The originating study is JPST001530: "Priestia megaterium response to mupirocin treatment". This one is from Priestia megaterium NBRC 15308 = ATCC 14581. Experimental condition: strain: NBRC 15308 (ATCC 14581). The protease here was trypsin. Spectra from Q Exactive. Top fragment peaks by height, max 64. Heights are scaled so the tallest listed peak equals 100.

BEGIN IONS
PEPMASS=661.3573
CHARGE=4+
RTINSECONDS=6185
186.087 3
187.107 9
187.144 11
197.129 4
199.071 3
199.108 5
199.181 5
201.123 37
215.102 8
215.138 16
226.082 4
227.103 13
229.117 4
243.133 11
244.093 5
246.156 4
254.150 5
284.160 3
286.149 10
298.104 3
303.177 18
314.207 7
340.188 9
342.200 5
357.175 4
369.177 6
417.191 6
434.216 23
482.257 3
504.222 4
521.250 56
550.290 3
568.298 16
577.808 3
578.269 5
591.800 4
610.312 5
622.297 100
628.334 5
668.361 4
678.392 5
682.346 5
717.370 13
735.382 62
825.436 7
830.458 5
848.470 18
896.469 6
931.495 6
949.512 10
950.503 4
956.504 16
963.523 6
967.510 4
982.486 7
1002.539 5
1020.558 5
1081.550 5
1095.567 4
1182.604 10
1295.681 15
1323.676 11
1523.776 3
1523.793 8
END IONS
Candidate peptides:
1. TVIENAAKEPEIIDVATLLTSMGAR (very high)
Modifications: none
Elemental formula: C114H196N30O39S
Theoretical neutral mass: 2641.3997 Da
Explained intensity: 85%
Cleavages seen: 16 of 24
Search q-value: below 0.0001
Taxon: Priestia megaterium
Neutral mass: 2641.400 Da
Stretches of unproven order: T1-V2, E4-A6, A7-E9, P10-E11, I13-D14, A24-R25
Peaks accounted for: y2 246.156, y3 303.177, y4 434.216, y5 521.250, y6 622.297, y7 735.382, y8 848.470, y9 949.512, y10 1020.558, b2 201.123, b3 314.207, b6 628.334, b9 956.504, b11 1182.604, b11++ 591.800, b12 1295.681, b14 1523.793, y3-NH3 286.149, y4-NH3 417.191, y5-NH3 504.222, y7-H2O 717.370, y8-H2O 830.458, y9-H2O 931.495, y10-H2O 1002.539, y18-H2O++ 963.523, b7-NH3 682.346, int(NA) 186.087, int(DV-CO) 187.107, int(TL-CO) 187.144, int(TL-H2O) 197.129, int(EP-CO) 199.108, int(DV) 215.102, int(TL) 215.138, int(EN-H2O) 226.082, int(EP) 227.103, int(ID) 229.117, int(IE) 243.133, int(EN) 244.093, int(PEI) 340.188, int(VIE) 342.200, int(IEN) 357.175, int(PEIID) 568.298